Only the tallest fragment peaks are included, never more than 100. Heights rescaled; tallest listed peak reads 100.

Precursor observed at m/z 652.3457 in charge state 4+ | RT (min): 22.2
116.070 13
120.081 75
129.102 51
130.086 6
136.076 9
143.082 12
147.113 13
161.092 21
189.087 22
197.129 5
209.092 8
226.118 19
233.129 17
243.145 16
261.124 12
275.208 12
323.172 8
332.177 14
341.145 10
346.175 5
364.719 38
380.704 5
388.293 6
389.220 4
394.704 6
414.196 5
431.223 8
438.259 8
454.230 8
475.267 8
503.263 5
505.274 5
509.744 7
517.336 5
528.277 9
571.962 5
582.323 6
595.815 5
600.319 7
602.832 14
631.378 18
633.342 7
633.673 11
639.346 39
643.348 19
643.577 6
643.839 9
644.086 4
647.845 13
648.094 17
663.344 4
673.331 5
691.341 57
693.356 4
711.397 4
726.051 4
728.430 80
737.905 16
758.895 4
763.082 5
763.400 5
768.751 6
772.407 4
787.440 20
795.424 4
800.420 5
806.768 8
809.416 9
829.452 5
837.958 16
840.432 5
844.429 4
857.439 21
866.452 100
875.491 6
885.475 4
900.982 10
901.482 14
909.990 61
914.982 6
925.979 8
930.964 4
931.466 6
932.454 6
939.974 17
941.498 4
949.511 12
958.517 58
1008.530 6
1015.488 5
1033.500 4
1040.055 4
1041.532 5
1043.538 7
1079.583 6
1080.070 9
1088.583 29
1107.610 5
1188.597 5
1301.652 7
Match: STNKPYPSGTVLRDTNFPNEIKK, 99%
Calculated monoisotopic mass: 2605.3500 Da
Mass error: +1.4 ppm
Share of listed intensity explained: 72%
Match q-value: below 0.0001
Protein match: Uncharacterized protein (Amuc_0338, B2UMX1)
Residues: 172-194
Taxon: Akkermansia muciniphila
Neutral mass: 2605.354 Da
Peak assignments:
  147.11 y1 +K
  275.21 y2 +K
  388.29 y3 +I
  517.34 y4 +E
  631.38 y5 +N
  728.43 y6 +P
  364.72 y6^2
  875.49 y7 +F
  438.26 y7^2
  737.91 y12^2
  787.44 y13^2 +V
  837.96 y14^2 +T
  909.99 y16^2 +SG
  958.52 y17^2 +P
  639.35 y17^3
  1040.06 y18^2 +Y
  1088.58 y19^2 +P
  726.05 y19^3
  768.75 y20^3 +K
  806.77 y21^3 +N
  189.09 b2 +ST
  431.22 b4 +NK
  528.28 b5 +P
  691.34 b6 +Y
  346.18 b6^2
  394.70 b7^2 +P
  932.45 b9 +SG
  1033.50 b10 +T
  758.90 b14^2
  809.42 b15^2 +T
  939.97 b17^2 +NF
  129.10 y1-H2O
  130.09 y1-NH3
  711.40 y6-NH3
  1188.60 y10-NH3
  829.45 y14-NH3^2
  900.98 y16-H2O^2
  901.48 y16-NH3^2
  949.51 y17-H2O^2
  1080.07 y19-NH3^2
  414.20 b4-NH3
  673.33 b6-H2O
  1015.49 b10-H2O
  800.42 b15-H2O^2
  857.44 b16-H2O^2
  930.96 b17-H2O^2
  931.47 b17-NH3^2
  161.09 a2
  663.34 a6
  647.85 prec-H2O^4
  648.09 prec-NH3^4
  233.13 internal PY-CO
  243.15 internal NK
  261.12 internal PY
  341.15 internal PNE
  389.22 internal KPY
  454.23 internal PNEI
  503.26 internal NKPY
  582.32 internal PNEIK
  120.08 imm F
  136.08 imm Y

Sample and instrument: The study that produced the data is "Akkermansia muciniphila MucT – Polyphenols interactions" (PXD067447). The biological source of the sample is Akkermansia muciniphila ATCC BAA-835. Sample details: strain: MucT (ATCC BAA-835); material: cells; medium: basal medium; treatment: vehicle control; time: 12 h. The proteins underwent trypsin digestion. Mass spectrometer Orbitrap Exploris 480, fragmentation HCD.